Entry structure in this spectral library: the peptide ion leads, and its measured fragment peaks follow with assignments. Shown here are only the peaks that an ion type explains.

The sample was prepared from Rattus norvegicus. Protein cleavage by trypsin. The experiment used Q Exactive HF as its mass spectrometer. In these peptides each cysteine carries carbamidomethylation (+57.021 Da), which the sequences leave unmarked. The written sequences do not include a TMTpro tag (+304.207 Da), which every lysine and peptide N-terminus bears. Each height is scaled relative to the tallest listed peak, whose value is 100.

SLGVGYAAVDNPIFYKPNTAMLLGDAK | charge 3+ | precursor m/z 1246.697
m/z 136.076 intensité 4 imm(Y)
m/z 305.214 intensité 22 whole tag
m/z 392.246 intensité 15 b1
m/z 451.320 intensité 16 y1
m/z 477.335 intensité 3 a2
m/z 505.330 intensité 13 b2
m/z 515.228 intensité 2 internal PNTAM
m/z 522.357 intensité 38 y2
m/z 561.827 intensité 4 y8^2+
m/z 562.353 intensité 16 b3
m/z 596.373 intensité 5 internal YK
m/z 628.313 intensité 4 internal PNTAML
m/z 633.426 intensité 8 a4
m/z 637.384 intensité 8 y3
m/z 661.421 intensité 34 b4
m/z 694.406 intensité 40 y4
m/z 718.443 intensité 20 b5
m/z 743.442 intensité 9 internal FYK
m/z 807.490 intensité 26 y5
m/z 853.510 intensité 9 a6
m/z 881.505 intensité 34 b6
m/z 920.573 intensité 18 y6
m/z 952.542 intensité 39 b7
m/z 995.586 intensité 2 a8
m/z 1023.579 intensité 52 b8
m/z 1051.614 intensité 16 y7
m/z 1094.655 intensité 2 a9
m/z 1122.650 intensité 38 b9
m/z 1223.697 intensité 10 y9
m/z 1237.675 intensité 40 b10
m/z 1323.727 intensité 6 a11
m/z 1337.745 intensité 6 y10
m/z 1351.719 intensité 54 b11
m/z 1393.771 intensité 3 y20^2+
m/z 1416.779 intensité 10 y11-18
m/z 1434.795 intensité 100 y11
m/z 1448.771 intensité 10 b12
m/z 1533.859 intensité 3 a13
m/z 1544.830 intensité 4 b13-17
m/z 1561.856 intensité 16 b13
m/z 1680.930 intensité 2 a14
m/z 1708.927 intensité 9 b14
m/z 1867.097 intensité 26 y12
m/z 1871.993 intensité 7 b15
m/z 2030.160 intensité 19 y13
m/z 2177.229 intensité 23 y14
m/z 2276.296 intensité 16 a16
m/z 2286.267 intensité 7 b16-18
m/z 2304.289 intensité 70 b16
m/z 2369.352 intensité 2 y16-18
m/z 2387.366 intensité 23 y16
m/z 2501.409 intensité 10 y17
m/z 2515.384 intensité 5 b18
m/z 2598.416 intensité 2 b19-18
m/z 2616.434 intensité 10 b19
m/z 2669.445 intensité 3 b20-18
m/z 2687.471 intensité 5 b20
m/z 2715.503 intensité 3 y19
m/z 2818.510 intensité 6 b21
m/z 2857.576 intensité 2 y21
m/z 2931.594 intensité 7 b22
m/z 3044.677 intensité 5 b23
m/z 3077.663 intensité 4 y23
m/z 3215.727 intensité 6 y25-18
m/z 3287.757 intensité 3 b26
Probability: 99%

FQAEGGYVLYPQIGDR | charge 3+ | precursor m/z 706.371
m/z 120.081 intensité 6 imm(F)
m/z 136.076 intensité 96 imm(Y)
m/z 158.092 intensité 2 y1-17
m/z 175.119 intensité 17 y1
m/z 185.165 intensité 3 internal VL-28
m/z 187.071 intensité 2 internal EG
m/z 198.124 intensité 2 internal PQ-28
m/z 201.087 intensité 3 internal AE
m/z 213.160 intensité 3 internal VL
m/z 226.119 intensité 12 internal PQ
m/z 244.093 intensité 2 internal EGG
m/z 258.108 intensité 3 internal AEG
m/z 278.114 intensité 2 internal GGY
m/z 305.214 intensité 7 whole tag
m/z 339.203 intensité 4 internal PQI
m/z 347.167 intensité 5 y3
m/z 424.288 intensité 2 a1
m/z 443.225 intensité 2 y4-17
m/z 452.283 intensité 11 b1
m/z 460.251 intensité 6 y4
m/z 511.251 intensité 2 internal PQIGD
m/z 571.283 intensité 3 y5-17
m/z 580.339 intensité 24 b2
m/z 588.310 intensité 7 y5
m/z 623.383 intensité 2 a3
m/z 651.379 intensité 26 b3
m/z 668.336 intensité 8 y6-17
m/z 685.363 intensité 98 y6
m/z 752.427 intensité 2 a4
m/z 780.421 intensité 26 b4
m/z 830.414 intensité 2 y7-18
m/z 831.400 intensité 4 y7-17
m/z 837.442 intensité 22 b5
m/z 848.426 intensité 55 y7
m/z 866.469 intensité 3 a6
m/z 876.453 intensité 4 b6-18
m/z 877.440 intensité 2 b6-17
m/z 894.464 intensité 100 b6
m/z 961.510 intensité 64 y8
m/z 1029.533 intensité 17 a7
m/z 1039.516 intensité 2 b7-18
m/z 1057.528 intensité 51 b7
m/z 1060.579 intensité 19 y9
m/z 1128.602 intensité 2 a8
m/z 1156.597 intensité 17 b8
m/z 1223.643 intensité 3 y10
m/z 1269.682 intensité 5 b9
m/z 1280.664 intensité 2 y11
m/z 1337.686 intensité 4 y12
Probability: 99%

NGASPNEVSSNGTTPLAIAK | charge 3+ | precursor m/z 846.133
m/z 183.149 intensité 14 internal PL-28
m/z 185.092 intensité 7 internal SP
m/z 211.144 intensité 13 internal PL
m/z 212.103 intensité 7 internal PN
m/z 259.103 intensité 2 internal SNG
m/z 282.181 intensité 21 internal PLA
m/z 305.214 intensité 6 whole tag
m/z 312.192 intensité 2 internal TPL
m/z 313.151 intensité 3 internal GASP
m/z 341.145 intensité 15 internal PNE
m/z 346.136 intensité 3 internal SSNG
m/z 383.229 intensité 4 internal TPLA
m/z 395.265 intensité 4 internal PLAI
m/z 419.257 intensité 8 b1
m/z 428.178 intensité 2 internal SPNE
m/z 440.214 intensité 3 internal PNEV
m/z 451.320 intensité 42 y1
m/z 476.279 intensité 4 b2
m/z 519.321 intensité 3 a3
m/z 522.357 intensité 75 y2
m/z 527.246 intensité 3 internal PNEVS
m/z 547.316 intensité 26 b3
m/z 606.353 intensité 5 a4
m/z 616.338 intensité 7 b4-18
m/z 617.322 intensité 2 b4-17
m/z 634.348 intensité 80 b4
m/z 635.441 intensité 50 y3
m/z 706.479 intensité 45 y4
m/z 819.562 intensité 10 y5
m/z 916.615 intensité 100 y6
m/z 946.491 intensité 6 a7
m/z 957.460 intensité 6 b7-17
m/z 974.486 intensité 83 b7
m/z 1017.663 intensité 16 y7
m/z 1045.560 intensité 7 a8
m/z 1055.545 intensité 2 b8-18
m/z 1056.531 intensité 5 b8-17
m/z 1073.555 intensité 63 b8
m/z 1118.711 intensité 3 y8
m/z 1132.592 intensité 2 a9
m/z 1142.573 intensité 8 b9-18
m/z 1160.587 intensité 25 b9
m/z 1175.732 intensité 5 y9
m/z 1229.608 intensité 6 b10-18
m/z 1247.620 intensité 7 b10
m/z 1289.776 intensité 2 y10
m/z 1343.646 intensité 3 b11-18
m/z 1361.662 intensité 7 b11
m/z 1400.664 intensité 5 b12-18
m/z 1418.684 intensité 19 b12
m/z 1463.841 intensité 2 y12
m/z 1501.718 intensité 3 b13-18
m/z 1519.731 intensité 5 b13
m/z 1602.767 intensité 12 b14-18
m/z 1620.780 intensité 5 b14
Probability: 99%

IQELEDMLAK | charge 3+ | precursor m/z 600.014
m/z 157.134 intensité 2 internal LA-28
m/z 185.129 intensité 1 internal LA
m/z 215.139 intensité 2 internal EL-28
m/z 219.080 intensité 3 internal DM-28
m/z 225.124 intensité 1 internal EL-18
m/z 227.066 intensité 4 internal ED-18
m/z 243.134 intensité 5 internal EL
m/z 245.077 intensité 6 internal ED
m/z 247.075 intensité 2 internal DM
m/z 305.214 intensité 4 whole tag
m/z 358.160 intensité 9 internal LED
m/z 390.304 intensité 3 a1
m/z 418.299 intensité 23 b1
m/z 451.320 intensité 43 y1
m/z 487.204 intensité 1 internal ELED
m/z 522.357 intensité 78 y2
m/z 546.357 intensité 34 b2
m/z 635.441 intensité 22 y3
m/z 647.404 intensité 5 a3
m/z 658.373 intensité 3 b3-17
m/z 675.400 intensité 100 b3
m/z 760.489 intensité 3 a4
m/z 766.482 intensité 5 y4
m/z 771.455 intensité 2 b4-17
m/z 788.483 intensité 30 b4
m/z 881.507 intensité 4 y5
m/z 917.526 intensité 9 b5
m/z 1010.549 intensité 2 y6
m/z 1014.540 intensité 3 b6-18
m/z 1032.553 intensité 76 b6
m/z 1135.597 intensité 2 a7
m/z 1163.593 intensité 11 b7
Probability: 99%

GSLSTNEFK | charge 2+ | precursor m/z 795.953
m/z 305.214 intensité 6 whole tag
m/z 362.236 intensité 4 b1
m/z 421.272 intensité 2 a2
m/z 449.268 intensité 7 b2
m/z 451.320 intensité 11 y1
m/z 534.357 intensité 3 a3
m/z 562.352 intensité 7 b3
m/z 598.388 intensité 11 y2
m/z 621.390 intensité 1 a4
m/z 649.384 intensité 7 b4
m/z 709.422 intensité 1 y3-18
m/z 722.437 intensité 1 a5
m/z 727.431 intensité 5 y3
m/z 732.421 intensité 2 b5-18
m/z 750.432 intensité 5 b5
m/z 786.947 intensité 4 precursor-18^2+
m/z 836.479 intensité 1 a6
m/z 841.473 intensité 7 y4
m/z 846.459 intensité 1 b6-18
m/z 864.474 intensité 7 b6
m/z 942.521 intensité 6 y5
m/z 965.523 intensité 3 a7
m/z 993.518 intensité 17 b7
m/z 1029.553 intensité 10 y6
m/z 1112.591 intensité 3 a8
m/z 1140.586 intensité 9 b8
m/z 1142.639 intensité 4 y7
m/z 1229.670 intensité 3 y8
m/z 1590.897 intensité 100 precursor
Probability: 99%